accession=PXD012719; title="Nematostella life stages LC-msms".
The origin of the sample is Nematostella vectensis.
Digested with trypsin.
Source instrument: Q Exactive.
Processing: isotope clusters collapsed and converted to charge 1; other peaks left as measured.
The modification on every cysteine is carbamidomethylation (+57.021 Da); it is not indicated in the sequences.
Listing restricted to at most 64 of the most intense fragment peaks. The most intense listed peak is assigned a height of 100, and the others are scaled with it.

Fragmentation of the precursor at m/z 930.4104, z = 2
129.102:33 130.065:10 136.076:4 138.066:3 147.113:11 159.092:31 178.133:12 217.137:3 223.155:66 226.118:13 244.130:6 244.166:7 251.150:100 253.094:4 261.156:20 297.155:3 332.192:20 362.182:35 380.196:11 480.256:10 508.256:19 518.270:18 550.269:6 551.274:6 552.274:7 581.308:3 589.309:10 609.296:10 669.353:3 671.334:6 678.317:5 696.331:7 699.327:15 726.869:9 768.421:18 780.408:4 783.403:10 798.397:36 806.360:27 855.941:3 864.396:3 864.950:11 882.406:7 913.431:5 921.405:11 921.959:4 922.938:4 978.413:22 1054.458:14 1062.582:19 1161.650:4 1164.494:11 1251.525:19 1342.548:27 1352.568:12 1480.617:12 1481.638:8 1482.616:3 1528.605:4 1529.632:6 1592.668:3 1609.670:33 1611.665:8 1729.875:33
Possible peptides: {"HLEGATSWGDGCAWANK": "very high"}
Modified residues: only the fixed ones; Formula: C80H114N24O26S; Calculated monoisotopic mass: 1858.8057 Da; Error: +0.3 ppm; Share of listed intensity explained: 67%; Protein: Peptidase S1 domain-containing protein (NEMVEDRAFT_v1g124911, A7SNJ9); Protein positions: 200-216; Taxon: Nematostella vectensis; Precursor neutral mass: 1858.806 Da; Specificity: one end was not made by the enzyme
What each peak is: {"129.102": "y1-H2O", "147.113": "y1", "159.092": "Imm-W", "223.155": "a2", "244.130": "y2-NH3", "251.150": "b2", "261.156": "y2", "332.192": "y3", "362.182": "b3-H2O", "380.196": "b3", "480.256": "a5", "508.256": "b5", "518.270": "y4", "581.308": "a6", "589.309": "y5", "609.296": "b6", "678.317": "b7-H2O", "696.331": "b7", "806.360": "y7", "864.396": "b8-H2O", "882.406": "b8", "978.413": "y9", "1054.458": "b10", "1164.494": "y10", "1251.525": "y11", "1342.548": "b13", "1352.568": "y12", "1480.617": "y14", "1528.605": "b14", "1609.670": "y15"}